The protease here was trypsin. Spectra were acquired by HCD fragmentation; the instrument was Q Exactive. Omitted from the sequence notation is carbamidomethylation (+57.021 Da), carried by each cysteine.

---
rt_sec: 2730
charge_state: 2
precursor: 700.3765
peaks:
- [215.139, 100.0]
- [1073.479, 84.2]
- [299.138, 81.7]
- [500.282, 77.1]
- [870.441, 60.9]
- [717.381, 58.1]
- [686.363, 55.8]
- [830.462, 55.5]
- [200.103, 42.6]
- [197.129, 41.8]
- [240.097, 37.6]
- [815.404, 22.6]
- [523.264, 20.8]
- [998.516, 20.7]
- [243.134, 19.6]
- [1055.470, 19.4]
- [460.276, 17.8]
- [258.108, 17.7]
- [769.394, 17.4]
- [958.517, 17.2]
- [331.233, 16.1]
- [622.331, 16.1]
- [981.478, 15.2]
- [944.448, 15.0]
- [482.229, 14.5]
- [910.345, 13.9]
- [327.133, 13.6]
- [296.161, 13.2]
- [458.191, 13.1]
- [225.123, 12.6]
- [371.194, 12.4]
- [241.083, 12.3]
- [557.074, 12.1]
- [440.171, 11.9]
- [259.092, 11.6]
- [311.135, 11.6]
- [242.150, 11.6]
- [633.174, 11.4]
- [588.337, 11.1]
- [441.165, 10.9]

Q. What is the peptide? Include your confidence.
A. ELAQQIEQEAIK
Reliability: high
Also possible: n/a

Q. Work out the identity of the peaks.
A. 331.233 y3; 460.276 y4; 588.337 y5; 717.381 y6; 830.462 y7; 958.517 y8; 243.134 b2; 225.123 b2-H2O; 296.161 b3-H2O; 215.139 a2; 371.194 QIE internal; 458.191 EQEA internal

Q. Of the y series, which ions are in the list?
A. y3, y4, y5, y6, y7 and y8.

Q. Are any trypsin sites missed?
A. Count: 0.

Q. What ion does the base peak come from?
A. The peak at m/z 215.139 comes from a2, that is, the first 2 residues (EL), charge 1+, minus CO.